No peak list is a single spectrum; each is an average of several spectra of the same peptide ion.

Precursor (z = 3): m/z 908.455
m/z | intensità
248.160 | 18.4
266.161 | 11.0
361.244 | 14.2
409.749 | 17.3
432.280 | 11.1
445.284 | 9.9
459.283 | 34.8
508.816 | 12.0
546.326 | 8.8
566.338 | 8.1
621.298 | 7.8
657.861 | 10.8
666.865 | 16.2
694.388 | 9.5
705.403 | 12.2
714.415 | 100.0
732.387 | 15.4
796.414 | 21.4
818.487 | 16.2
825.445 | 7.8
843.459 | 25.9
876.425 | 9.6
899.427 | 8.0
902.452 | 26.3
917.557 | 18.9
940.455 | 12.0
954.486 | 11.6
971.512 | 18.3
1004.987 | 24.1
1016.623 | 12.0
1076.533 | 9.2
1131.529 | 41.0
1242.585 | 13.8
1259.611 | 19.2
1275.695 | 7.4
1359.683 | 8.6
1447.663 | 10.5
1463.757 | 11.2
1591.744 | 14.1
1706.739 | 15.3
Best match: HKDKPVIVVDGSGMQ(deam)C(cam)QEPANALTK
How sure: possible, 50%
Next best: HKDKPVIVVDGSGMQC(cam)Q(deam)EPANALTK - unlikely, 35%; HKDKPVIVVDGSGMQC(cam)QEPAN(deam)ALTK - unlikely, 15%
Positional isomers that this scan does not fully resolve.
Protein match: Uncharacterized protein YibN (yibN, P0AG27); Protein positions: 92-116
Peaks accounted for (top candidate):
* 248.160 = y2
* 266.161 = b2
* 361.244 = y3
* 409.749 = b7++
* 432.280 = y4
* 459.283 = b8++
* 508.816 = b9++
* 546.326 = y5
* 657.861 = b13-H2O++
* 666.865 = b13++
* 705.403 = b6
* 714.415 = y7
* 732.387 = b14++
* 818.487 = b7
* 825.445 = y8-H2O
* 843.459 = y8
* 902.452 = precursor-H2O+++
* 917.557 = b8
* 954.486 = y9-NH3
* 971.512 = y9
* 1016.623 = b9
* 1242.585 = y11-H2O
* 1275.695 = b12
* 1463.757 = b14

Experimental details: Sample: Escherichia coli. How were the ions fragmented? By HCD.